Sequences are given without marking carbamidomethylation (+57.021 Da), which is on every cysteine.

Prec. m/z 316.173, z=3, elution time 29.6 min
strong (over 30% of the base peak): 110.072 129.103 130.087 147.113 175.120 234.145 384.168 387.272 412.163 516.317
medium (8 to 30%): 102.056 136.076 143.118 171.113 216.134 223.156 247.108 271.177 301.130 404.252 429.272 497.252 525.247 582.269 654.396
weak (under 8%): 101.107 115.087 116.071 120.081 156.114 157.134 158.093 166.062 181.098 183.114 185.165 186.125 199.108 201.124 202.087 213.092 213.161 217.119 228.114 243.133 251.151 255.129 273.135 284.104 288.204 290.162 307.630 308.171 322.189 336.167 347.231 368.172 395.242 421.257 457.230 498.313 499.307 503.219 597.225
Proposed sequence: EYHIGLSK
Assignment confidence: very strong
Molecular formula: C43H67N11O13
Calculated monoisotopic mass: 945.4920 Da
Share of listed intensity explained: 64%
Order not fixed by the main ion series: E1-Y2, H3-I4
Assignments: {"immonium K": 101.107, "a1": 102.056, "immonium H": 110.072, "y1-H2O": 129.103, "y1-NH3": 130.087, "immonium Y": 136.076, "internal IG-CO": 143.118, "y1": 147.113, "internal IG": 171.113, "internal LS-H2O": 183.114, "internal LS": 201.124, "y2-H2O": 216.134, "y2-NH3": 217.119, "internal HI-CO": 223.156, "y2": 234.145, "internal HI": 251.151, "internal YH-CO": 273.135, "internal YH": 301.130, "internal HIG": 308.171, "y3": 347.231, "y4": 404.252, "b3-H2O": 412.163, "internal HIGL": 421.257, "b4-H2O": 525.247, "b5-H2O": 582.269, "y6": 654.396}

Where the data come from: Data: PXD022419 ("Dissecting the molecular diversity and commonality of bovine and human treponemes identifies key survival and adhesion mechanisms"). Sample details: material: cell pellet. Proteolysis was carried out with trypsin. The instrument was Q Exactive.